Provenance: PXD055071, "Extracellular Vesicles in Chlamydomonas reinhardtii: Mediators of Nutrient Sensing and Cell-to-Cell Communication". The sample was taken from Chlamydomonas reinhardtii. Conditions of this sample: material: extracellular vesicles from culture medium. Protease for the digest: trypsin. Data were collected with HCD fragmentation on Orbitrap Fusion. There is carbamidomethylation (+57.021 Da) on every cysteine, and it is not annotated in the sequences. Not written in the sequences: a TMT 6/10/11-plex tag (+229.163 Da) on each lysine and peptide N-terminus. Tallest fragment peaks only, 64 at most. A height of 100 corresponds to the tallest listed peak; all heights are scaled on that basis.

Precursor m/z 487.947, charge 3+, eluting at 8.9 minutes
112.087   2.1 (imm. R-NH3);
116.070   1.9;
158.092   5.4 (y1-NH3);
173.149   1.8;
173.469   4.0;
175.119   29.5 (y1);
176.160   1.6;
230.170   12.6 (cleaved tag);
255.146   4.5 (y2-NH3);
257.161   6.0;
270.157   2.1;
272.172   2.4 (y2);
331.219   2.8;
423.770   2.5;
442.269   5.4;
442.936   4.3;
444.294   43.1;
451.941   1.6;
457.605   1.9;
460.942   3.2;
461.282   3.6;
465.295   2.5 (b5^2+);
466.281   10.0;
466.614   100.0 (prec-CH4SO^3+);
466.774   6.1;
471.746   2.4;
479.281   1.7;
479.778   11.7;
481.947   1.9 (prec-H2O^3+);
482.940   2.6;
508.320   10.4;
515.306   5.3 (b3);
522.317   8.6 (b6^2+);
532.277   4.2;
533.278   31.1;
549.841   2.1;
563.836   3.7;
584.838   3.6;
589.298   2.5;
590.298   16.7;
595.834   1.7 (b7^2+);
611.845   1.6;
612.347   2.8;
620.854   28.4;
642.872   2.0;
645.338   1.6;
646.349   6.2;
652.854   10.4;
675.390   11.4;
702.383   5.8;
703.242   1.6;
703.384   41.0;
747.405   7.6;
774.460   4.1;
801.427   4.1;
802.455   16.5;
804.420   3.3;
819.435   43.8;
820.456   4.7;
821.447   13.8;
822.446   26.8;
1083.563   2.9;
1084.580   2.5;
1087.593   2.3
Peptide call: GLDKGNM[Oxidation]PR, 90%
Intensity explained: 29% | Backbone bonds with an ion: 5 of 8